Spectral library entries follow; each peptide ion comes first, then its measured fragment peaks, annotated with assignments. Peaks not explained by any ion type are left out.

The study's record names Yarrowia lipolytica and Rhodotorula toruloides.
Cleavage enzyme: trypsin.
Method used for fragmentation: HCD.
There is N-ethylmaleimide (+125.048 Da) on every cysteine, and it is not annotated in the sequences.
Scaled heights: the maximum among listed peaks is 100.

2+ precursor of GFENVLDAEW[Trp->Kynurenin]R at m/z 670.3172
120.080=19 imm(F)
175.118=13 y1
177.101=32 a2
201.122=10 internal-LD-CO
205.096=18 b2
226.081=5 internal-EN-H2O
229.118=11 internal-LD
244.092=7 internal-EN
365.192=11 y2
448.185=4 b4
494.233=4 y3
519.255=8 a5
530.223=10 b5-NH3
547.249=17 b5
565.273=29 y4
660.333=4 b6
680.298=50 y5
793.383=100 y6
892.449=16 y7
1006.495=30 y8
1135.529=11 y9
Confidence in the match: probable

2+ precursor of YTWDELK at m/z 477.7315
129.102=5 y1-H2O
130.086=4 y1-NH3
136.075=91 imm(Y)
147.112=9 y1
159.091=11 imm(W)
237.123=46 a2
260.196=12 y2
265.118=19 b2
337.161=3 y5-NH3(2+)
371.228=5 y3-H2O
389.240=5 y3
431.155=11 internal-WDE
468.726=7 p-H2O(2+)
504.267=17 y4
532.202=4 internal-TWDE
544.239=4 internal-WDEL
690.346=100 y5
773.384=4 y6-H2O
791.392=64 y6
Confidence in the match: confident

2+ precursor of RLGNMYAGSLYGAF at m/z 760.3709
120.080=29 imm(F)
136.075=50 imm(Y)
166.085=23 y1
237.121=31 y2
523.266=36 b10-H2O(2+)
806.404=18 b7
863.413=18 b8
933.437=19 b9-NH3
950.456=28 b9
1063.535=100 b10
1226.599=47 b11
1283.609=26 b12
Confidence in the match: confident

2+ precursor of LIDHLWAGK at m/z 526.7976
110.070=4 imm(H)
129.101=12 y1-H2O
130.085=6 y1-NH3
147.112=12 y1
186.123=6 y2-H2O
199.179=65 a2
204.133=18 y2
225.097=2 internal-DH-CO
227.174=15 b2
229.118=2 internal-ID
251.148=2 internal-HL
253.092=6 internal-DH
275.170=12 y3
342.201=6 b3
356.199=13 y6(2+)
366.176=8 internal-IDH
404.708=5 y7-H2O(2+)
413.713=42 y7(2+)
451.265=5 a4
461.250=25 y4
470.255=33 y8(2+)
479.261=10 b4
508.266=2 internal-HLWA
517.792=8 p-H2O(2+)
552.257=6 internal-DHLW
564.350=6 a5
574.334=17 y5
592.344=15 b5
711.393=21 y6
750.425=2 a6
778.424=10 b6
826.420=100 y7
849.460=14 b7
906.484=11 b8
939.502=12 y8
Confidence in the match: confident